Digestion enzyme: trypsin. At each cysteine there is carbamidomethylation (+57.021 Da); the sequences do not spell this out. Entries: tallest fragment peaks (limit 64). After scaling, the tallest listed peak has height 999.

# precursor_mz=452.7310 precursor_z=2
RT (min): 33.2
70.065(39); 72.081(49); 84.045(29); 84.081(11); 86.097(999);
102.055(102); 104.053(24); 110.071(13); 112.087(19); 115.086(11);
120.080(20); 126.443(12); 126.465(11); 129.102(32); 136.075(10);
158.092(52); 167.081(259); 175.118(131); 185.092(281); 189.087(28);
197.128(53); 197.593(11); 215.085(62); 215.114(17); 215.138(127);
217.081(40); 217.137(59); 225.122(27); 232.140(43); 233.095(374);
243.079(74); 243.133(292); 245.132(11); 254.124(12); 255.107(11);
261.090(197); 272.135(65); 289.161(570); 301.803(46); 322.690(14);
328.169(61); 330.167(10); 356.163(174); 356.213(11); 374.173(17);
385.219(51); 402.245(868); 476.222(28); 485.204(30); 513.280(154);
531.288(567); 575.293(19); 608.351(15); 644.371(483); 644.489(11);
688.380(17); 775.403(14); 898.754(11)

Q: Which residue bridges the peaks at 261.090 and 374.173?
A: Taking the difference yields 113.083, in agreement with leucine or isoleucine (L/I), residue mass 113.084.

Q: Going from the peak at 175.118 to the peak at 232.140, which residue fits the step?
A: Observed difference: 57.022. Matching residue: glycine (G). Residue mass: 57.021.

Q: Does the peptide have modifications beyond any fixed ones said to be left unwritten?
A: None.

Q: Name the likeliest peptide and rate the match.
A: {"EMLELGGR": 0.99}

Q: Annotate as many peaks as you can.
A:
imm(L/I)	86.097
y4	402.245
y3	289.161
y5	531.288
y6	644.371
a2	233.095
int(LE)	243.133
b2	261.090
b3-H2O	356.163
y5-H2O	513.280
y1	175.118
int(LE-CO)	215.138
a1	102.055
b2-H2O	243.079
y3-NH3	272.135
int(ML-CO)	217.137
y1-NH3	158.092
y4-NH3	385.219
y2	232.140
b4-H2O	485.204
imm(E-H2O)	84.045
int(LE-H2O)	225.122
imm(M)	104.053
imm(R-NH3)	112.087
y2-NH3	215.114
b3	374.173
y6²⁺	322.690
int(ML)	245.132